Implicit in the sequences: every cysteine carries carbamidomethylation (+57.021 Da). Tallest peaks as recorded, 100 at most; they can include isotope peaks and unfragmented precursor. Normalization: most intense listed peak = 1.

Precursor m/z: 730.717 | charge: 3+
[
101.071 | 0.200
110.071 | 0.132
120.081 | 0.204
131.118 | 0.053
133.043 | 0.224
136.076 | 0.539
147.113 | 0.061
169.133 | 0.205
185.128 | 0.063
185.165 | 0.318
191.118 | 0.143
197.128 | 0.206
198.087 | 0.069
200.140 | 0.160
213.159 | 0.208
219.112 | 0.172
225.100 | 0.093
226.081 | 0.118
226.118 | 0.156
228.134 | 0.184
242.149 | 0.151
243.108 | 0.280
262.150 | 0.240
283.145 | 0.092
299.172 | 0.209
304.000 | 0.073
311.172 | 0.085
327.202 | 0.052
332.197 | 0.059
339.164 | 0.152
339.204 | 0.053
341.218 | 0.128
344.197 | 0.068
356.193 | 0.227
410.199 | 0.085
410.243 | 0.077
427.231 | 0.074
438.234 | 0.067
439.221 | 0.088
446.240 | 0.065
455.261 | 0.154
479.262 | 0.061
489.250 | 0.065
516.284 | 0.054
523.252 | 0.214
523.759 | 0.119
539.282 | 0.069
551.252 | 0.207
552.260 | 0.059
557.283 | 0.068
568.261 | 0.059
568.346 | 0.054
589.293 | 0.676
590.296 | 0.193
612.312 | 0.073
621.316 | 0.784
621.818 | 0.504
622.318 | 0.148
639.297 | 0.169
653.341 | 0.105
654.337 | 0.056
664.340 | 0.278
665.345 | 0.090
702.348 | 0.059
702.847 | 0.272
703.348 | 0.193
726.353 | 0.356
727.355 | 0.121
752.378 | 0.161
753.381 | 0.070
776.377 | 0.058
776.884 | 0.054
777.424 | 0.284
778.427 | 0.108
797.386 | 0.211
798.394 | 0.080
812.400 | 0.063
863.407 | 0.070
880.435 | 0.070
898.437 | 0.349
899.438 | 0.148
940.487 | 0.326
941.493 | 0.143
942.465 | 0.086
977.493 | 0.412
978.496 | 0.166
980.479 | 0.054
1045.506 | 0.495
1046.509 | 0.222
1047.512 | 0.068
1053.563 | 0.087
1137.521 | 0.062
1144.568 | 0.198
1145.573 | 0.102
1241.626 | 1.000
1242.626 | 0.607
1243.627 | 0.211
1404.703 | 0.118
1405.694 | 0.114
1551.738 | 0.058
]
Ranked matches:
1. VLQNIAFYPVFTAHPTESR, probability 99%
Molecular formula: C102H152N26O28 | Backbone bonds with an ion: 14 of 18 | Source protein: Phosphoenolpyruvate carboxylase (ppc, A0AAI8QHA9) | Location: 131-149 | Organism: Helicobacter cinaedi | Measured neutral mass: 2189.129 Da | Order taken from the database: V1-L2, P15-E17, S18-R19
Matched peaks: 262.15 y2 | 589.29 y5 | 726.35 y6 | 797.39 y7 | 898.44 y8 | 1045.51 y9 | 523.25 y9++ | 1144.57 y10 | 1241.63 y11 | 621.32 y11++ | 1404.70 y12 | 702.85 y12++ | 1551.74 y13 | 776.38 y13++ | 213.16 b2 | 341.22 b3 | 455.26 b4 | 568.35 b5 | 880.44 y8-H2O | 612.31 y11-H2O++ | 980.48 y17-H2O++ | 438.23 b4-NH3 | 185.17 a2 | 169.13 internal-PV-CO | 185.13 internal-IA | 191.12 internal-AF-CO | 197.13 internal-PV | 200.14 internal-NI-CO | 219.11 internal-AF | 228.13 internal-NI | 242.15 internal-LQ | 243.11 internal-QN | 299.17 internal-NIA | 332.20 internal-IAF | 344.20 internal-PVF | 356.19 internal-LQN | 427.23 internal-QNIA | 446.24 internal-NIAF | 516.28 internal-PVFTA | 653.34 internal-PVFTAH | 101.07 imm. Q | 110.07 imm. H | 120.08 imm. F | 136.08 imm. Y | 523.76 y9++ M+1 | 590.30 y5 M+1 | 621.82 y11++ M+1 | 622.32 y11++ M+2 | 703.35 y12++ M+1 | 727.36 y6 M+1 | 776.88 y13++ M+1 | 798.39 y7 M+1 | 899.44 y8 M+1 | 1046.51 y9 M+1 | 1047.51 y9 M+2 | 1145.57 y10 M+1 | 1242.63 y11 M+1 | 1243.63 y11 M+2

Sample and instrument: The sample was obtained from Helicobacter cinaedi CCUG 18818 = ATCC BAA-847. The sample: strain: ATCC BAA-847. Protein digestion was performed with trypsin. MS/MS acquired on Q Exactive HF.